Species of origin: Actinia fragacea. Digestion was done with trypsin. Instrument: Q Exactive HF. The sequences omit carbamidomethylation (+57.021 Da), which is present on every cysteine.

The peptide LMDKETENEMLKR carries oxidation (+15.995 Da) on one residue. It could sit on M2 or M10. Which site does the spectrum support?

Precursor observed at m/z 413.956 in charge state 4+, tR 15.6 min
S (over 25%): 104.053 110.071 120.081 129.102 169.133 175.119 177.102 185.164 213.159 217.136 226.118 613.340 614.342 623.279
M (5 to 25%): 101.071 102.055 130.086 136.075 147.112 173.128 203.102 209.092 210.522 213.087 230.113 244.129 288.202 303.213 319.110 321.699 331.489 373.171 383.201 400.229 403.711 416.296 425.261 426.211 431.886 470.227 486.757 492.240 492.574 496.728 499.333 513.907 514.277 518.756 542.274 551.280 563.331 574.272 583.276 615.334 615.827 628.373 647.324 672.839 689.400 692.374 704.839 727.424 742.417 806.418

So it is M10: LMDKETENEM(ox)LKR. M10 accounts for y11+++ at 470.227, y8++ at 518.756 and y9++ at 583.276, which M2 cannot do.

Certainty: near certain, 99%
Fragment ions:
imm(E): 102.055
imm(M): 104.053
y1: 175.119
a2: 217.136
y2: 303.213
internal DKE: 373.171
y6++: 403.711
y3: 416.296
y10+++: 431.886
y11+++: 470.227
y8-CH4SO++: 486.757
y4-CH4SO: 499.333
y12+++: 513.907
y8++: 518.756
y9-CH4SO++: 551.280
y4: 563.331
y9-H2O++: 574.272
y9++: 583.276
y5-CH4SO: 628.373
y10++: 647.324
y11-CH4SO++: 672.839
y5: 692.374
y11++: 704.839
y6-CH4SO: 742.417
y6: 806.418